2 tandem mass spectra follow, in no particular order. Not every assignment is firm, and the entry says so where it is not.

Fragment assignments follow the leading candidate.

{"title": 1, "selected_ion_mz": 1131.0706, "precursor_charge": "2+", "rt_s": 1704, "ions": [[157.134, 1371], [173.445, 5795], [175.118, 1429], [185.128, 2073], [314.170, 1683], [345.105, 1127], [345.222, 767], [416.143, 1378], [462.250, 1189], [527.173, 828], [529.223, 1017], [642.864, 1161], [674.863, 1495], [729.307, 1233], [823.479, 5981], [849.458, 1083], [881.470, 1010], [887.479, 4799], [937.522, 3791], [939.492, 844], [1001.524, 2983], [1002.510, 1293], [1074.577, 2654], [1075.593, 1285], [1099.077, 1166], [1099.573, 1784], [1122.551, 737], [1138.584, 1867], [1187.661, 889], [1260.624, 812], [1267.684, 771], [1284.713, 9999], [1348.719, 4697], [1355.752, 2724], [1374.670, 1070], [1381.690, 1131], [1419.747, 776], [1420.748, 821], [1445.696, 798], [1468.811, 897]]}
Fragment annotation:
m/z 1284.713: y12-CH4SO
m/z 823.479: y8-CH4SO
m/z 887.479: y8
m/z 1348.719: y12
m/z 937.522: y9-CH4SO
m/z 1001.524: y9
m/z 1355.752: y13-CH4SO
m/z 1074.577: y10-CH4SO
m/z 185.128: b2
m/z 1138.584: y10
m/z 1099.573: p-CH4SO^2+ iso1
m/z 314.170: b3
m/z 674.863: y12^2+
m/z 175.118: y1
m/z 416.143: int AN(+0.98)ND
m/z 157.134: a2
m/z 729.307: b7
m/z 462.250: int PLHN
m/z 1099.077: p-CH4SO^2+
m/z 642.864: y12-CH4SO^2+
m/z 345.105: int N(+0.98)ND
m/z 849.458: y16-CH4SO^2+
m/z 1374.670: b13
m/z 881.470: y16^2+
m/z 1187.661: y11-CH4SO
m/z 1420.748: y13 iso1
m/z 1260.624: b12
m/z 1419.747: y13
m/z 345.222: y3
m/z 1122.551: p-NH3^2+
Leading candidate: AIEAN(+0.98)NDLAPLHNPANLM(+15.99)GIR [70%]; else AIEANN(+0.98)DLAPLHNPANLM(+15.99)GIR [20%]
The doubt is over which residue is modified.

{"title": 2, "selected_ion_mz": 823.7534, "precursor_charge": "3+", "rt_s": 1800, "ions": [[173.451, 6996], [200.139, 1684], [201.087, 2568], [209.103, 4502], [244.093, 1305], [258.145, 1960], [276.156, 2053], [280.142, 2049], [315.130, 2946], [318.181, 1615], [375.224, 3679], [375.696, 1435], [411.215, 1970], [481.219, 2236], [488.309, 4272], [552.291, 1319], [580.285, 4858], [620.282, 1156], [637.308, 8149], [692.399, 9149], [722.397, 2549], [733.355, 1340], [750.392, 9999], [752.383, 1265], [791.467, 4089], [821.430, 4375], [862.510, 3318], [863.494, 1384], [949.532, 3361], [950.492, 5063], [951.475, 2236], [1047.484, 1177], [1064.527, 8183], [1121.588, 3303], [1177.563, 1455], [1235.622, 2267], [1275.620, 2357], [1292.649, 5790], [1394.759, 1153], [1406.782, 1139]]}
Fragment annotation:
m/z 750.392: b8
m/z 692.399: y6
m/z 1064.527: b11
m/z 637.308: b7
m/z 1292.649: y13
m/z 580.285: b6
m/z 209.103: b2
m/z 821.430: b9
m/z 488.309: y4
m/z 791.467: y7
m/z 375.224: y3
m/z 949.532: y9
m/z 862.510: y8
m/z 1121.588: y11
m/z 315.130: int AEN
m/z 201.087: int AE
m/z 722.397: a8
m/z 1275.620: y13-NH3
m/z 1235.622: y12
m/z 481.219: b5
m/z 276.156: y2
m/z 280.142: b3
m/z 411.215: b9^2+
m/z 258.145: y2-H2O
m/z 318.181: int GFL
m/z 375.696: b8^2+
m/z 733.355: b8-NH3
m/z 552.291: y11-H2O^2+
m/z 244.093: int EN
m/z 1047.484: b11-NH3
m/z 620.282: b7-NH3
Leading candidate: AHASNVGIAENIGNGN(+0.98)SAVGFLVEK [80%]; else AHASNVGIAENIGN(+0.98)GNSAVGFLVEK [15%]
The doubt is over which residue is modified.

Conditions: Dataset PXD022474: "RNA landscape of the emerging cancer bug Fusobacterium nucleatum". Sample organism: Fusobacterium nucleatum subsp. nucleatum ATCC 23726. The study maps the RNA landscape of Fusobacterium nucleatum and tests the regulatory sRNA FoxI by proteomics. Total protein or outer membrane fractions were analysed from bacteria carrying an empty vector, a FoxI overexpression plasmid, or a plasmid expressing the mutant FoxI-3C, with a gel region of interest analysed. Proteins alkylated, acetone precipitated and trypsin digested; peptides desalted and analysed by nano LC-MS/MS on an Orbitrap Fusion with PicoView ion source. Recorded for this sample: strain: ATCC 23726. Protein cleavage by trypsin. Which instrument and fragmentation? Orbitrap Fusion and HCD.